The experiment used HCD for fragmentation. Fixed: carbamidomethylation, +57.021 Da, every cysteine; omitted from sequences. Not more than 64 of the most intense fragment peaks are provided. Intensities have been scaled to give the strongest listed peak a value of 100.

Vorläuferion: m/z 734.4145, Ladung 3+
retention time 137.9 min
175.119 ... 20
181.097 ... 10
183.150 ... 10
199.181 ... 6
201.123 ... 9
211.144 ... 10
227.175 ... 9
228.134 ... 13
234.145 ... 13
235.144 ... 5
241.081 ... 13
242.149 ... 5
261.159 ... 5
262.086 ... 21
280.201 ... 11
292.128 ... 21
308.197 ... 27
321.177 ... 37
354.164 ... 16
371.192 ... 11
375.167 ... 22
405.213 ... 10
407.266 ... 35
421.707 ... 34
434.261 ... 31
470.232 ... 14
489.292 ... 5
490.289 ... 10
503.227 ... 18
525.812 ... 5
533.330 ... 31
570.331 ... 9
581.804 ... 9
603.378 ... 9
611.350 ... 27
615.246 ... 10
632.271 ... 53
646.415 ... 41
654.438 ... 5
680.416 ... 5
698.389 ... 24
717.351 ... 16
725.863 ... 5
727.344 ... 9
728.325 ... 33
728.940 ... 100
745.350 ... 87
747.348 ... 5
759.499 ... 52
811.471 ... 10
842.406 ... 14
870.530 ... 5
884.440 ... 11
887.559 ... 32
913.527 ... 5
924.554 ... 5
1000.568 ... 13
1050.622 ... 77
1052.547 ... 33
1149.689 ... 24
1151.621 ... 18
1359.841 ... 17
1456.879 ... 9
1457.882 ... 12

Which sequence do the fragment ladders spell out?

A neutral mass of 2200.222 Da follows from the precursor at m/z 734.4145 with charge 3+.

y series (read from the C-terminus; start 19.018, water plus a proton):
y2 234.145: +215.127 = a gap, perhaps K + S
y3 321.177: +87.032 = S
y4 434.261: +113.084 = L/I
y5 533.330: +99.069 = V
y6 646.415: +113.085 = L/I
y7 759.499: +113.084 = L/I
y8 887.559: +128.060 = Q
y9 1050.622: +163.063 = Y
y10 1149.689: +99.067 = V
y ion 1456.879: +307.190 = a stretch that the mass alone does not identify
Beyond the last y ion, up to the whole peptide (MH+): 744.35 = a stretch that the mass alone does not identify

b ladder from the N-terminus, baseline proton = 1.007:
b2 262.086: +261.079 = a gap, perhaps C(+57.02) + T, or M(+15.99) + N
b3 375.167: +113.081 = L/I
b4 503.227: +128.060 = Q
b5 632.271: +129.044 = E
b6 745.350: +113.079 = L/I
b7 842.406: +97.056 = P
b9 1052.547: +210.141 = a gap, perhaps L/I + P
b10 1151.621: +99.074 = V

What the steps support is [261.079 Da]LQELP[210.141 Da]VYQLLVLS[215.127 Da]; they leave the rest open. Any L could be I.

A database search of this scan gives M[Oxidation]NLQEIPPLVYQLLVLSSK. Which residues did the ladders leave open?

M[Oxidation]N weighs 261.078, for the gap of 261.079.
PL weighs 210.137, for the gap of 210.141.
SK weighs 215.127, for the gap of 215.127.
Its calculated mass is 2200.218 Da, and the precursor gives 2200.222.

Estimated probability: 0.99
Peak assignments: 234.15 [y_2], 321.18 [y_3], 434.26 [y_4], 533.33 [y_5], 646.42 [y_6], 759.50 [y_7], 887.56 [y_8], 1050.62 [y_9], 525.81 [y_9(2+)], 1149.69 [y_10], 680.42 [y_12(2+)], 1456.88 [y_13], 728.94 [y_13(2+)], 262.09 [b_2], 375.17 [b_3], 503.23 [b_4], 632.27 [b_5], 745.35 [b_6], 842.41 [b_7], 1052.55 [b_9], 1151.62 [b_10], 870.53 [y_8-NH3], 615.25 [b_5-NH3], 727.34 [b_6-H2O], 728.33 [b_6-NH3], 183.15 [int IP-CO], 199.18 [int LL-CO], 201.12 [int LS], 211.14 [int IP], 227.18 [int LL], 228.13 [int NL], 242.15 [int LQ], 292.13 [int YQ], 308.20 [int IPP], 371.19 [int LQE], 405.21 [int YQL], 407.27 [int PPLV], 570.33 [int PPLVY], 698.39 [int PPLVYQ], 1457.88 [y_13+i]